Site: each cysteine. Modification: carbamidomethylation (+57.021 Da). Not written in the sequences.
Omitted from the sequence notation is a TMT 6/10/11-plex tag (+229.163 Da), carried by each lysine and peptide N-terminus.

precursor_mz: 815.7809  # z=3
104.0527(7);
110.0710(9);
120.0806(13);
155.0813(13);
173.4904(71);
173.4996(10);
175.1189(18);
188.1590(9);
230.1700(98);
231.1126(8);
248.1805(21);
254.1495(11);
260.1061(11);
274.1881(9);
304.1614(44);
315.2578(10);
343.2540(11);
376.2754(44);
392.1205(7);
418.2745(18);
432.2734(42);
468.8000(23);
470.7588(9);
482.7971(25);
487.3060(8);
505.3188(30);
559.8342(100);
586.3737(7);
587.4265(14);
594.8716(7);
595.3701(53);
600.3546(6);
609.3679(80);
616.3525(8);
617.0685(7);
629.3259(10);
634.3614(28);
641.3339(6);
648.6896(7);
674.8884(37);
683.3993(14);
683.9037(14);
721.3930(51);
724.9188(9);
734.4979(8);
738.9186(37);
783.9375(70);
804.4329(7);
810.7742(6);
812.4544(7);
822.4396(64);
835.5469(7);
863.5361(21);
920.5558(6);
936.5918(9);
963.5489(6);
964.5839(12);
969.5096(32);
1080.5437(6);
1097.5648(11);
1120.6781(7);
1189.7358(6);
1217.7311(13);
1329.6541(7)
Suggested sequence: KFETPGVMQFTSEEK
ID confidence: 0.99
Chemical formula: C102[13C]12H180N21[15N]3O32S
Explained intensity: 62%
Cleavages seen: 13 of 14
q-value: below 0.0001
Measured neutral mass: 2444.321 Da
Residues whose order the peaks leave open: P5-G6
Annotated peaks: 104.0527 immonium M, 120.0806 immonium F, 155.0813 PG internal, 230.1700 cleaved tag, 254.1495 PGV internal, 260.1061 MQ internal, 376.2754 y(1), 432.2734 b(3)²⁺, 482.7971 b(4)²⁺, 487.3060 y(2)-H2O, 505.3188 y(2), 559.8342 b(6)²⁺, 587.4265 b(1), 609.3679 b(7)²⁺, 616.3525 y(3)-H2O, 634.3614 y(3), 674.8884 b(8)²⁺, 721.3930 y(4), 734.4979 b(2), 738.9186 b(9)²⁺, 804.4329 y(5)-H2O, 812.4544 b(10)²⁺, 822.4396 y(5), 835.5469 a(3), 863.5361 b(3), 936.5918 a(4), 964.5839 b(4), 969.5096 y(6), 1080.5437 y(7)-NH3, 1097.5648 y(7), 1189.7358 a(7), 1217.7311 b(7)

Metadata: Derived from Sus scrofa domesticus. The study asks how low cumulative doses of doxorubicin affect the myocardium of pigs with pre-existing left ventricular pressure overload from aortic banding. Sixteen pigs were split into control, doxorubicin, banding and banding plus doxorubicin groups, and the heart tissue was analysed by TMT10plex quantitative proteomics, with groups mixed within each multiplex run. The sample: strain: Large White; material: myocardial tissue. Digest: trypsin. Peptides were fragmented with HCD and the spectra were recorded on Orbitrap Fusion.